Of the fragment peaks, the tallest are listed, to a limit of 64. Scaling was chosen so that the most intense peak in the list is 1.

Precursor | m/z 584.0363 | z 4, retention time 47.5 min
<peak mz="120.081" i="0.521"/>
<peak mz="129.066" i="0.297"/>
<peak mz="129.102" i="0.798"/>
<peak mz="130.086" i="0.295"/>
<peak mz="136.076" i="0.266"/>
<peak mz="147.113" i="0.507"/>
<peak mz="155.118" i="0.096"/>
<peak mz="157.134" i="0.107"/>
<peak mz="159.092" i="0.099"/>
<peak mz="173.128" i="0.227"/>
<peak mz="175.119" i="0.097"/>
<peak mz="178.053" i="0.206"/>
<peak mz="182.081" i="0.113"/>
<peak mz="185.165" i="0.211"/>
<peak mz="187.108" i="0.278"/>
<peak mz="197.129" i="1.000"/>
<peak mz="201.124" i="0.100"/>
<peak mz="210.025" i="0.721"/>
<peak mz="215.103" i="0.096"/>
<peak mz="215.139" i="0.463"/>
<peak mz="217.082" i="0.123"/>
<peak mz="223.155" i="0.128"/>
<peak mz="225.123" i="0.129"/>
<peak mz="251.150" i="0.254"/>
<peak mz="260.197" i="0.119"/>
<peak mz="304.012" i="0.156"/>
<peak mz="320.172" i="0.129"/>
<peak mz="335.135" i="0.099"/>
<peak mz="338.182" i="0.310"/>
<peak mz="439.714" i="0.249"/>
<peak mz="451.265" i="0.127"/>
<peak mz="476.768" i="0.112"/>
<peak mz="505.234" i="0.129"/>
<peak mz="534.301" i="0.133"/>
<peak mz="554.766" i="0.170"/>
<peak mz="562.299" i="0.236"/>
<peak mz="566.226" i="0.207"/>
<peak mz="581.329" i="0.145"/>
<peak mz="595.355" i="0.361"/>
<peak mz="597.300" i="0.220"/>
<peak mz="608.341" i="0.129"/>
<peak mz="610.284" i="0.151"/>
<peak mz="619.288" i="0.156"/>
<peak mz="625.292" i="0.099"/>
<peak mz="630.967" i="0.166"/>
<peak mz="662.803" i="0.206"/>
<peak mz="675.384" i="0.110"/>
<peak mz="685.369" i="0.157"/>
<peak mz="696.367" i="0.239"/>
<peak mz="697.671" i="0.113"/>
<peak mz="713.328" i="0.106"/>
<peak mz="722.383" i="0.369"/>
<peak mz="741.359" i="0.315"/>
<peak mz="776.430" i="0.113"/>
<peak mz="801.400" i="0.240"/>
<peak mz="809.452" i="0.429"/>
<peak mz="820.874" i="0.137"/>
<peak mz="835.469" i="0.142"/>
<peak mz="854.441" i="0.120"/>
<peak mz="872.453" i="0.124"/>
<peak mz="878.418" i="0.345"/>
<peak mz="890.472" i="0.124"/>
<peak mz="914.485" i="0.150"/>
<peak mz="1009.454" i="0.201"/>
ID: EISIHLTNTSEVMHC[+57.0215]SFSLK
Conf.: high
Elemental formula: C100H161N27O33S2
Calculated mass: 2332.1192 Da
Mass error: -1.3 ppm
Explained intensity: 45%
Bond coverage: 13 of 19
Protein: NACHT, LRR and PYD domains-containing protein 7 (NLRP7, Q8WX94)
Location: 593-612
Organism: Homo sapiens
Observed mass: 2332.116 Da
Residues whose order the peaks leave open: E1-I2, S3-I4, H5-L6, T7-N8, S16-S18
Fragment assignments: y1 147.113 | y2 260.197 | y5 581.329 | y6 741.359 | y7 878.418 | y7^2 439.714 | y8 1009.454 | y8^2 505.234 | y9^2 554.766 | y10^2 619.288 | y11^2 662.803 | y12^2 713.328 | y14^2 820.874 | y16^3 630.967 | y18^3 697.671 | y1-18 129.102 | y1-17 130.086 | y10-18^2 610.284 | b2-18 225.123 | b5-18 562.299 | b6-18 675.384 | b7-18 776.430 | b8-18 890.472 | a2 215.139 | SIH-18 internal 320.172 | SIH internal 338.182 | ISIH internal 451.265 | immonium F 120.081
Another precursor seems to contribute: TKEEALELINGYIQK (3+), giving y5 608.341 | y6 722.383 | b7 801.400 | y7 835.469 | b8 914.485

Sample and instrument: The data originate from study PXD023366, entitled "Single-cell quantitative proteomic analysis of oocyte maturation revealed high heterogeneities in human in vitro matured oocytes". organism=Homo sapiens. Single-cell label-free proteomics compared human oocytes at the germinal vesicle (immature) stage with metaphase II oocytes matured in vitro or in vivo, to describe protein changes during maturation and heterogeneity of in vitro matured oocytes. Several oocytes were often taken from the same donor. Recorded for this sample: material: oocyte (single cell); time: metaphase II; treatment: in vivo maturation. Digested with trypsin. MS instrument: Q Exactive HF | fragmentation: HCD.